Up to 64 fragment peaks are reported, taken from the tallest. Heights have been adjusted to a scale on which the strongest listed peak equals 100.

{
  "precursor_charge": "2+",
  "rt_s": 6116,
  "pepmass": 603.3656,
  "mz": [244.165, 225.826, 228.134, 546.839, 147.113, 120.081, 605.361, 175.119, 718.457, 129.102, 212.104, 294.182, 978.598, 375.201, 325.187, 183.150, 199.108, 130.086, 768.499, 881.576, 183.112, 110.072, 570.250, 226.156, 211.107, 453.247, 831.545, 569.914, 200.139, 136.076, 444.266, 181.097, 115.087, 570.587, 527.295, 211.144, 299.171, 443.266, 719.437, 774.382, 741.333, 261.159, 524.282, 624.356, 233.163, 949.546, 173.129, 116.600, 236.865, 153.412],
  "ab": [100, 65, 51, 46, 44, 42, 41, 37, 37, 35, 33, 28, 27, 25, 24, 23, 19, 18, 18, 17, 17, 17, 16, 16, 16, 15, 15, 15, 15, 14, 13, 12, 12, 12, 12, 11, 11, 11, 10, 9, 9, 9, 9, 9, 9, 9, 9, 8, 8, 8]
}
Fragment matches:
147.11  y(1)+
294.18  y(2)+
605.36  y(5)+
718.46  y(6)+
831.55  y(7)+
978.60  y(8)+
228.13  b(2)+
375.20  b(3)+
129.10  y(1)-H2O+
130.09  y(1)-NH3+
211.11  b(2)-NH3+
200.14  a(2)+
120.08  immonium F
Sequences that fit: {"LNFLLPTIFK": 0.99}
Modified residues: none; Formula: C61H96N12O13; Calculated mass: 1204.7220 Da; Precursor mass error: -4.4 ppm; Matched intensity: 36%; Backbone bonds with an ion: 6 of 9; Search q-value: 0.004; Measured neutral mass: 1204.717 Da; Peptide ends: one end was not made by the enzyme; Stretches of unproven order: L1-N2, P6-I8

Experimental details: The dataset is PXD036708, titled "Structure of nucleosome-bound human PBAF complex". This sample is of Homo sapiens origin. Experimental condition: strain: Expi293F; material: purified recombinant PBAF complex bound to acetylated nucleosome; treatment: DSS cross-linking with ADP-BeF3. The protease here was trypsin. How were the spectra acquired? On Q Exactive, using HCD.